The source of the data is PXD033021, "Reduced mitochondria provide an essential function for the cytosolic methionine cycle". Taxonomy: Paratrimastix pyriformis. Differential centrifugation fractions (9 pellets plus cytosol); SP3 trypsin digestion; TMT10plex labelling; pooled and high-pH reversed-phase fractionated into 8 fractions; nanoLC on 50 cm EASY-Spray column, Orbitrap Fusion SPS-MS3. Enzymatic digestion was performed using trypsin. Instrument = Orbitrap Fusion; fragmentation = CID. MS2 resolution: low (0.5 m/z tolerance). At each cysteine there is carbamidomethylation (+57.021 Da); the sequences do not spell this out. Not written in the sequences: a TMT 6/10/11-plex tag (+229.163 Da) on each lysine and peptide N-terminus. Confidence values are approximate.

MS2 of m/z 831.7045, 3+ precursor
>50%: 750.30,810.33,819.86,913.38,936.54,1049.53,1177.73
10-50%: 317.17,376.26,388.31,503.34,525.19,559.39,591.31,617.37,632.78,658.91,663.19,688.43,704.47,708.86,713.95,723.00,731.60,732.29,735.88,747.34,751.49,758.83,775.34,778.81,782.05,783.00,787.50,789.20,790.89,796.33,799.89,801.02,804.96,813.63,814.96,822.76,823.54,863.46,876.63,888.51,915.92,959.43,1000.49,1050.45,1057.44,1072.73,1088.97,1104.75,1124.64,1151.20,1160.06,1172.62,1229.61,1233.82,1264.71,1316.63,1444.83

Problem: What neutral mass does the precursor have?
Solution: 2492.092 Da, obtained as 3 × (m/z − 1.00728).

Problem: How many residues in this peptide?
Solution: Length: 22 residues.

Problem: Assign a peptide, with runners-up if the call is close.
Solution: VGCADGFIQSGDGSYSCDAAAR
Confidence in the match: almost certain, 99%
Also possible: none close

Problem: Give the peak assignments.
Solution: 317.17: y3 | 388.31: y4 | 503.34: y5 | 617.37: b4 | 658.91: y13^2 | 663.19: y6 | 713.95: y14-H2O^2 | 723.00: y14^2 | 732.29: b5 or y7-H2O | 747.34: b13^2 | 750.30: y7 | 751.49: y7+i | 782.05: b14-H2O^2 | 789.20: b6 | 790.89: b14^2 | 863.46: b15-H2O^2 | 913.38: y8 | 915.92: b16^2 | 936.54: b7 | 1000.49: y9 | 1049.53: b8 | 1050.45: b8+i | 1057.44: y10 | 1088.97: b19^2 | 1124.64: b20^2 | 1151.20: b21-H2O^2 | 1160.06: b21^2 | 1172.62: y11 | 1177.73: b9 | 1229.61: y12 | 1264.71: b10 | 1316.63: y13